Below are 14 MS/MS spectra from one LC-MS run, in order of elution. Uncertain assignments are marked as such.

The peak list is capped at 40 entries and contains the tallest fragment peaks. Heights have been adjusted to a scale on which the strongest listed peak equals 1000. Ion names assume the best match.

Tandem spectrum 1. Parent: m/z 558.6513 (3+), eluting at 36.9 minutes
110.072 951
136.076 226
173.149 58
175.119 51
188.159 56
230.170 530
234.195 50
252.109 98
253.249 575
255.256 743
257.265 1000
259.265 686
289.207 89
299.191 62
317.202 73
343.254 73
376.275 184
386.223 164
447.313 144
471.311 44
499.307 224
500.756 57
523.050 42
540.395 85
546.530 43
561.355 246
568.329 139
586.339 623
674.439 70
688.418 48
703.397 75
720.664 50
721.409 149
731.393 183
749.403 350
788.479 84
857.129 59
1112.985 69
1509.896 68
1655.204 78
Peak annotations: 110.072 immonium H, 586.339 b4, 230.170 intact tag, 749.403 b5, 561.355 y3, 136.076 immonium Y, 499.307 b3, 376.275 y1, 731.393 b5-H2O, 386.223 b2, 721.409 a5, 447.313 y2, 568.329 b4-H2O, 252.109 internal HN, 289.207 a1, 788.479 y5, 317.202 b1, 674.439 y4, 500.756 b7^2, 471.311 a3
Putative IDs:
- [TMT6plex]-SS[Dehydrated]ISYHNINAK[TMT6plex] (prob. 70%)
- [TMT6plex]-S[Dehydrated]SISYHNINAK[TMT6plex] (prob. 15%)
- [TMT6plex]-SSIS[Dehydrated]YHNINAK[TMT6plex] (prob. 5%)
The doubt is over which residue is modified.
Protein's organism: Pisum sativum; Measured neutral mass: 1672.932 Da

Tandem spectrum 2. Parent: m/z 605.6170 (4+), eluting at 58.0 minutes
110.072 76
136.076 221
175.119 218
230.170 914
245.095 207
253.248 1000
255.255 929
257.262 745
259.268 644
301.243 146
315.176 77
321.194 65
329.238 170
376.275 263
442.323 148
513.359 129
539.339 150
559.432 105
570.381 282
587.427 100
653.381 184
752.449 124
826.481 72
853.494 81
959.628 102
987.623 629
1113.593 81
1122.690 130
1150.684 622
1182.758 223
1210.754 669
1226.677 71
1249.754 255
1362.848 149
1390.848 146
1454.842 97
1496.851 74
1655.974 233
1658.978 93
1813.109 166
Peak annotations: 230.170 intact tag, 1210.754 b8, 570.381 b4, 376.275 y1, 1182.758 a8, 136.076 immonium Y, 653.381 y3, 329.238 b1, 539.339 y2, 442.323 b2, 1390.848 b10-CH4SO, 301.243 a1, 513.359 b3, 752.449 y4, 1454.842 b10, 853.494 b7
Putative IDs:
- [TMT6plex]-VIAGPGEK[TMT6plex]PM[Oxidation]IVVNYK[TMT6plex] with an M+1 precursor (prob. 80%)
- [TMT6plex]-VIAGPGEK[TMT6plex]P[Oxidation]MIVVNYK[TMT6plex] with an M+1 precursor (prob. 15%)
The doubt is over which residue is modified.
Measured neutral mass: 2418.439 Da (M+1 peak)

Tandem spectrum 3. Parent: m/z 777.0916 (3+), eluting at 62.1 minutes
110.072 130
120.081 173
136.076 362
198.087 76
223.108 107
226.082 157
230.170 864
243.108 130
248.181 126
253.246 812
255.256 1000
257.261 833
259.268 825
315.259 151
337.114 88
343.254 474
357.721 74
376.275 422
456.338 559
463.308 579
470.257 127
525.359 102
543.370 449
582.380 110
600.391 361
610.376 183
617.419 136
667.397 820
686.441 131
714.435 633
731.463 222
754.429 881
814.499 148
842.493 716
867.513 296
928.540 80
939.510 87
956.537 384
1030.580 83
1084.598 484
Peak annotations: 754.429 y5, 230.170 intact tag, 667.397 y4, 842.493 b6, 714.435 b5, 463.308 y2, 456.338 b2, 1084.598 b8, 343.254 b1, 543.370 b3, 376.275 y1, 956.537 b7, 136.076 immonium Y, 600.391 b4, 867.513 y6, 610.376 y3, 120.081 immonium F, 315.259 a1, 814.499 a6, 686.441 a5, 243.108 internal NQ, 582.380 b4-H2O, 525.359 b3-H2O, 939.510 b7-NH3, 1030.580 y7, 928.540 a7
Putative IDs:
- [TMT6plex]-LLSGNQNQQSYLSGFSK[TMT6plex] (prob. 99%)
Matched intensity: 67%; Measured neutral mass: 2328.253 Da

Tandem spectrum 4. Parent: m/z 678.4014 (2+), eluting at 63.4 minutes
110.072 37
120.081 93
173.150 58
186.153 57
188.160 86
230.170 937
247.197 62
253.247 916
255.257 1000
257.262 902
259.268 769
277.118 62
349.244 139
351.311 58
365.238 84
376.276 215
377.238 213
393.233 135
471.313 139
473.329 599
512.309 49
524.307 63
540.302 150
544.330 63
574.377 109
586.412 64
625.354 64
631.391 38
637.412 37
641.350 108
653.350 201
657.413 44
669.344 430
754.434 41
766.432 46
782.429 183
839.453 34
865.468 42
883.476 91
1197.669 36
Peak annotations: -
Putative IDs: unidentified
Measured neutral mass: 1354.788 Da

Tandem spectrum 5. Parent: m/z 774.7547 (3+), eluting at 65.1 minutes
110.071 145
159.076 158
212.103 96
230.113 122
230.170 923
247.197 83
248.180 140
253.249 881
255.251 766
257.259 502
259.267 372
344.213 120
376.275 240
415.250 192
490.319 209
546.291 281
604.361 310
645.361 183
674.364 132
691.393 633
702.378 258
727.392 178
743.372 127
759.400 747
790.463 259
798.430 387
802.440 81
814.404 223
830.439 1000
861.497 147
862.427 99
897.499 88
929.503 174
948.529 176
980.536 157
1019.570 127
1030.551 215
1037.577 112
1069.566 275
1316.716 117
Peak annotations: -
Putative IDs: no confident match
Measured neutral mass: 2321.242 Da

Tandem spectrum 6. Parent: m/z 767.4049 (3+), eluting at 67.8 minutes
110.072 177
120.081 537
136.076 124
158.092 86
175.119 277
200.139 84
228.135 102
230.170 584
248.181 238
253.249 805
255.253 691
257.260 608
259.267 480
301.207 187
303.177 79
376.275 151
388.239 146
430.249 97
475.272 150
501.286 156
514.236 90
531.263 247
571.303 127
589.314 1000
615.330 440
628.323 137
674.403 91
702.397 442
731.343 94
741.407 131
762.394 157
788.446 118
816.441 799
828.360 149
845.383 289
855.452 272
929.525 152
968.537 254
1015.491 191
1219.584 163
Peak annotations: 589.314 b4, 230.170 intact tag, 120.081 immonium F, 702.397 b5, 845.383 y7, 175.119 y1, 855.452 b6, 968.537 b7, 531.263 y4, 1015.491 y9, 301.207 b1, 110.072 immonium H, 1219.584 y11, 475.272 b3, 828.360 y7-NH3, 388.239 b2, 571.303 b4-H2O, 228.135 internal NL, 731.343 y6, 674.403 a5, 514.236 y4-NH3, 158.092 y1-NH3, 200.139 internal NL-CO, 303.177 y2
Putative IDs:
- [TMT6plex]-ASSNLH[Oxidation]LLGFGINAENNQR (prob. 90%)
Matched intensity: 52%; Protein's organism: Pisum sativum; Measured neutral mass: 2299.193 Da

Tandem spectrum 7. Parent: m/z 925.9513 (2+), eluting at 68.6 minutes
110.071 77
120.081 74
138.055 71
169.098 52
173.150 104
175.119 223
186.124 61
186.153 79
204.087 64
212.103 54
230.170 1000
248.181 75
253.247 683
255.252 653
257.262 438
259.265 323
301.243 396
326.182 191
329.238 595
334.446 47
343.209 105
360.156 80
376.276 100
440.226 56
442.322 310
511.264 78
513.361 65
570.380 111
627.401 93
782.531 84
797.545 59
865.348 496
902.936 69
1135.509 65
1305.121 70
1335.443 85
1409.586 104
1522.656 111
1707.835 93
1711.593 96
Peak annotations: 230.170 intact tag, 329.238 b1, 865.348 y8, 301.243 a1, 442.322 b2, 175.119 y1, 326.182 y3-NH3, 1522.656 y15, 570.380 b4, 343.209 y3, 1409.586 y14, 627.401 b5, 360.156 internal PFD, 120.081 immonium F, 513.361 b3, 440.226 y4-NH3, 212.103 internal GGP
Putative IDs:
- [+229.1629]-VLAGGPFDGAC[+45.9877]MNPAR (prob. 90%)
Protein's organism: Pisum sativum; Measured neutral mass: 1849.888 Da

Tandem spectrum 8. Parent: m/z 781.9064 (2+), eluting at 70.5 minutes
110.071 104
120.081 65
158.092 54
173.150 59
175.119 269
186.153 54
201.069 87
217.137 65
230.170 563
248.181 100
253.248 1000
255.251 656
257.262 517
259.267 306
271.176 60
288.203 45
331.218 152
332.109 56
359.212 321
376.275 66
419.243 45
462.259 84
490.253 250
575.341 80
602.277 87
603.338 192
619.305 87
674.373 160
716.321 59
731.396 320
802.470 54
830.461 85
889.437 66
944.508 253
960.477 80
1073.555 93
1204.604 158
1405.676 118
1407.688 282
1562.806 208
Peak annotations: 230.170 intact tag, 359.212 b1, 731.396 b5, 175.119 y1, 944.508 b7, 490.253 b2, 1562.806 precursor, 603.338 b3, 674.373 b4, 1204.604 y11, 331.218 a1, 1073.555 y10, 602.277 y5-NH3, 201.069 internal PC, 619.305 y5, 830.461 b6, 462.259 a2, 575.341 a3, 960.477 y9, 889.437 y8, 271.176 y2-NH3, 716.321 y6-NH3, 332.109 internal PCM, 158.092 y1-NH3, 802.470 a6, 419.243 y3, 288.203 y2
Putative IDs:
- [+229.1629]-EMLAGVNPCMIR (prob. 90%)
Measured neutral mass: 1561.798 Da

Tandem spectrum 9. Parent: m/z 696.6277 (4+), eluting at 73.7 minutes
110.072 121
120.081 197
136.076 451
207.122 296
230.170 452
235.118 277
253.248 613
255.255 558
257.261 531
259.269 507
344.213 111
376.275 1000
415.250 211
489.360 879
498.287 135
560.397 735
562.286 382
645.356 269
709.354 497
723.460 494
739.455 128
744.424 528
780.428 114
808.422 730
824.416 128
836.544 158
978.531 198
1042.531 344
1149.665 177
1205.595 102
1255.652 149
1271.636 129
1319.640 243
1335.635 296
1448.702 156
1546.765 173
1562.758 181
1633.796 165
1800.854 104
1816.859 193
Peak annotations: -
Putative IDs: not identified
Measured neutral mass: 2782.482 Da

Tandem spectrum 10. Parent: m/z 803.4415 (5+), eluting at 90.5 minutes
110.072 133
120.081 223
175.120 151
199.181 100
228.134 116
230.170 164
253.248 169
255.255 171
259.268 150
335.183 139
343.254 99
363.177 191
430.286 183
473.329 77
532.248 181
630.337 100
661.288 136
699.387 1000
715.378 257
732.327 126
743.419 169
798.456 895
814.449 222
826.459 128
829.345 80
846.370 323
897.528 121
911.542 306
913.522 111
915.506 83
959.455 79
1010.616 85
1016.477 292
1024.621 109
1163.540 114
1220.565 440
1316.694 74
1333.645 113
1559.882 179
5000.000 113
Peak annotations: -
Putative IDs: no confident match
Measured neutral mass: 4012.171 Da

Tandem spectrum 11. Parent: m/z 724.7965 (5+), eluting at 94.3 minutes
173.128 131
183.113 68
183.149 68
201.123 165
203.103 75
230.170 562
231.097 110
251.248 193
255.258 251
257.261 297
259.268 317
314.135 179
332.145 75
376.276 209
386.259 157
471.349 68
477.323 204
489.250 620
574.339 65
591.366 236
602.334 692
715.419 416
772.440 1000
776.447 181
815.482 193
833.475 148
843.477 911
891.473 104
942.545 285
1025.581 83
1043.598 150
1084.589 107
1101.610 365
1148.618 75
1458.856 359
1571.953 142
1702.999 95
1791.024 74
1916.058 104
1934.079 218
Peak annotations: -
Putative IDs: no reliable match
Measured neutral mass: 3618.946 Da

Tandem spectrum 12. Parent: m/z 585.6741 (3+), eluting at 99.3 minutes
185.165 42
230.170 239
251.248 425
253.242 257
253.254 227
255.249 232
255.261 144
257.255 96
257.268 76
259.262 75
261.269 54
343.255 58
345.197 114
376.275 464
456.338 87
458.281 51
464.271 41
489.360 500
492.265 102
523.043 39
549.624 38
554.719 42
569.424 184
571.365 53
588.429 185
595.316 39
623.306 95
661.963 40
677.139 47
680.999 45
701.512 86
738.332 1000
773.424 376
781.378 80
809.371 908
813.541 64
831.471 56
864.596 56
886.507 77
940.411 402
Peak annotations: 738.332 b4, 809.371 b5, 489.360 y2, 376.275 y1, 940.411 b6, 230.170 intact tag, 588.429 y3, 345.197 b1, 492.265 b2, 623.306 b3, 701.512 y4, 781.378 a5, 464.271 a2, 595.316 a3
Putative IDs:
- [TMT6plex]-DFMDAMLLVLK[TMT6plex] with an M+1 precursor (prob. 99%)
Matched intensity: 59%; Measured neutral mass: 1754.000 Da (M+1 peak)

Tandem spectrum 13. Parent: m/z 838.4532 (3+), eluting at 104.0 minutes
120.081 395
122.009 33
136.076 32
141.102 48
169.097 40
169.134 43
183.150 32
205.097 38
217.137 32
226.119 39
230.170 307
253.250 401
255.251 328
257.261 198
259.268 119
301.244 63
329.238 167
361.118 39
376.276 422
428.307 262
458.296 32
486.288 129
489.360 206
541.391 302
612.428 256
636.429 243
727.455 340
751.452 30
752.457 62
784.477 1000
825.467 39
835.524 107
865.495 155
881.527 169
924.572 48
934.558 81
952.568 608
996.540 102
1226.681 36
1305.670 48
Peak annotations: 784.477 b6, 952.568 b8, 376.276 y1, 120.081 immonium F, 727.455 b5, 230.170 intact tag, 541.391 b3, 428.307 b2, 612.428 b4, 636.429 y3, 489.360 y2, 881.527 b7, 329.238 b1, 865.495 y5, 996.540 y6, 934.558 b8-H2O, 301.244 a1, 141.102 internal PA-CO, 924.572 a8, 169.097 internal PA, 361.118 internal MND, 226.119 internal GPA, 205.097 internal FG, 751.452 y4
Putative IDs:
- [+229.1629]-VVIAN[+0.9840]GPAFGC[+45.9877]VLMNDFLK[+229.1629] (prob. 90%)
Measured neutral mass: 2512.338 Da

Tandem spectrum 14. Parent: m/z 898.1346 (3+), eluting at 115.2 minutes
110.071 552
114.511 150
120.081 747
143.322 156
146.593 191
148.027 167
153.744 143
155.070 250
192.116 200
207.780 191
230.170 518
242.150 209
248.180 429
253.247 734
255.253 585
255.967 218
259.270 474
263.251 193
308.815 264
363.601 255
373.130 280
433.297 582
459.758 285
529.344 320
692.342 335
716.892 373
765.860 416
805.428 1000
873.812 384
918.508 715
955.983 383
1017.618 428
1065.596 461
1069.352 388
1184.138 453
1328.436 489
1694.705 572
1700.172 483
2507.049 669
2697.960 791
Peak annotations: 805.428 b5, 120.081 immonium F, 918.508 b6, 433.297 y2, 230.170 intact tag, 1065.596 b7, 692.342 b4
Putative IDs:
- [+229.1629]-DAFELIFVFLQEC[+45.9877]VTNN[+0.9840]GK[+229.1629] (prob. 50%)
- [+229.1629]-DAFELIFVFLQEC[+45.9877]VTNNGK[+229.1629] with an M+1 precursor (prob. 10%)
The 1 Da shift has two readings: isotope or deamidation.
Measured neutral mass: 2691.382 Da

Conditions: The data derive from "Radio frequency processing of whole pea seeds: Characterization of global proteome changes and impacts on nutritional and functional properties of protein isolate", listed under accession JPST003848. The sample material stems from Lathyrus oleraceus subsp. oleraceus. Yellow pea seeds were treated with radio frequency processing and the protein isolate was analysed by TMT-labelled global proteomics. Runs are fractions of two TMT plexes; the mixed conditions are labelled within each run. Sample conditions: material: seed protein isolate. Protease for the digest: trypsin. Instrument used: Q Exactive.